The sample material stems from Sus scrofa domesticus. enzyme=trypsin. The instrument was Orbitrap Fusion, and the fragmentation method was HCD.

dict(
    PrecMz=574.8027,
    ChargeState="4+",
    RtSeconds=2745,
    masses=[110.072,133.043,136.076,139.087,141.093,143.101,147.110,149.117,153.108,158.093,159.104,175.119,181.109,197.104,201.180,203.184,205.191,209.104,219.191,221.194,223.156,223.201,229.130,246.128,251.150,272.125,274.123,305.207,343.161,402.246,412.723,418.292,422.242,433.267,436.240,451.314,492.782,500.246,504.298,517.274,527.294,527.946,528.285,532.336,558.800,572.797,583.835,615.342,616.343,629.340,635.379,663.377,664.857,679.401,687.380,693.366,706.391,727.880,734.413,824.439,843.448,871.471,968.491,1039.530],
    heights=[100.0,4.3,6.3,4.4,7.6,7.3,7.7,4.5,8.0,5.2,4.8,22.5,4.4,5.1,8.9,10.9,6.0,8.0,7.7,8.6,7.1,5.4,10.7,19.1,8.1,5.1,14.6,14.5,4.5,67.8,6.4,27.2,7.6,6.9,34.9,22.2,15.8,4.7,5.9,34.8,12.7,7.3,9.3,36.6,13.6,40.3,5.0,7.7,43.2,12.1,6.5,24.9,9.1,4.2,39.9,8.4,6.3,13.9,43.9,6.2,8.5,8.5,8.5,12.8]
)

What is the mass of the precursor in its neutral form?
Taking the proton mass 1.00728 off the m/z and then multiplying by 4 gives 2295.182 Da.

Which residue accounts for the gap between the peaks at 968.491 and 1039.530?
The interval measures 71.039 and matches alanine (A), residue mass 71.037.

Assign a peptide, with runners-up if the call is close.
* (itraq8)-INMAHLC(cam)IAGSHAVN(deam)GVAR, high, 99%

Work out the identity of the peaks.
110.07 immonium H | 133.04 immonium C(cam) | 158.09 y1-NH3 | 175.12 y1 | 181.11 int(AH-CO) | 209.10 int(AH) | 223.16 int(HL-CO) | 229.13 y2-NH3 | 246.13 int(LC(cam)-CO) | 251.15 int(HL) | 272.13 int(VN(deam)G) | 274.12 int(LC(cam)) | 343.16 int(AVN(deam)G) | 402.25 y4 | 412.72 y8++ | 418.29 b1 | 436.24 b5++ | 492.78 b6++ | 500.25 y5-NH3 | 517.27 y5 | 532.34 b2 | 572.80 b7++ | 616.34 y6 | 629.34 b8++ | 635.38 a3 | 663.38 b3 | 664.86 b9++ | 687.38 y7 | 693.37 b10++ | 727.88 b11-H2O++ | 734.41 b4 | 824.44 y8 | 871.47 b5 | 968.49 y10 | 1039.53 y11

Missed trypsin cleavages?
Zero.

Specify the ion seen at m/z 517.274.
The ion observed at m/z 517.274 is y5. It represents the last 5 residues (NGVAR), charge 1+.

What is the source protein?
Glycogen phosphorylase, muscle form (PYGM, P00489, Oryctolagus cuniculus), residues 440 to 458; number of other genes with the same peptide: 11.